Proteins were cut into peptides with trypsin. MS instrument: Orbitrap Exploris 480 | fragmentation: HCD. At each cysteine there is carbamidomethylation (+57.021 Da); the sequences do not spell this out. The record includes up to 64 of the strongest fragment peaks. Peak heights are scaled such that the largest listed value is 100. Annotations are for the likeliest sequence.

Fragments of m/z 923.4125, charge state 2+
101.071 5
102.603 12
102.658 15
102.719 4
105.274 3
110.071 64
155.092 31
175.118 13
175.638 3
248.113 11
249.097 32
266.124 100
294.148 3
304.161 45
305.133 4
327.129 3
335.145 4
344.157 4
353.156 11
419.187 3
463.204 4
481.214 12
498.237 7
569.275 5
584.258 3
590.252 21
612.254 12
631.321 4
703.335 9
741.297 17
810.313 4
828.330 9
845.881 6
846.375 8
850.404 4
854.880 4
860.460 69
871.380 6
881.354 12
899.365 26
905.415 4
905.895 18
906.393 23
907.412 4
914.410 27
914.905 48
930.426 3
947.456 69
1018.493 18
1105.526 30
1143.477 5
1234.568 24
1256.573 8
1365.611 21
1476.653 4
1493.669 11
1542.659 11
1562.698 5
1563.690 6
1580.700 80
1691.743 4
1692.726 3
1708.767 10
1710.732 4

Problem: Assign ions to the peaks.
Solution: 175.118 = y(1); 304.161 = y(2); 419.187 = y(3); 590.252 = y(5); 703.335 = y(6); 850.404 = y(7); 947.456 = y(8); 1018.493 = y(9); 1105.526 = y(10); 1234.568 = y(11); 1365.611 = y(12); 1493.669 = y(13); 1580.700 = y(14); 1708.767 = y(15); 854.880 = y(15)++; 266.124 = b(2); 353.156 = b(3); 481.214 = b(4); 612.254 = b(5); 741.297 = b(6); 828.330 = b(7); 899.365 = b(8); 1143.477 = b(10); 1256.573 = b(11); 1542.659 = b(14); 930.426 = y(8)-NH3; 1562.698 = y(14)-H2O; 1691.743 = y(15)-NH3; 845.881 = y(15)-H2O++; 846.375 = y(15)-NH3++; 248.113 = b(2)-H2O; 249.097 = b(2)-NH3; 335.145 = b(3)-H2O; 463.204 = b(4)-H2O; 810.313 = b(7)-H2O; 881.354 = b(8)-H2O; 584.258 = a(5); 914.410 = p-H2O++; 914.905 = p-NH3++; 344.157 = QSQ internal; 101.071 = imm(Q); 110.071 = imm(H); 1563.690 = y(14)-H2O M+1

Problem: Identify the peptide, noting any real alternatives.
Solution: HQSQMESAPFLGNDER
Assignment confidence: very high, 99%
Close rivals: n/a

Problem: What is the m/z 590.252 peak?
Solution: Assignment for m/z 590.252: y(5), i.e. the last 5 residues (GNDER), charge 1+.

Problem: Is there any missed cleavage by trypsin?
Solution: Zero missed sites.

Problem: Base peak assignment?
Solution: m/z 266.124 is assigned as b(2), that is, the first 2 residues (HQ), charge 1+.

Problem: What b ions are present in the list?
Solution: b2, b3, b4, b5, b6, b7, b8, b10, b11 and b14.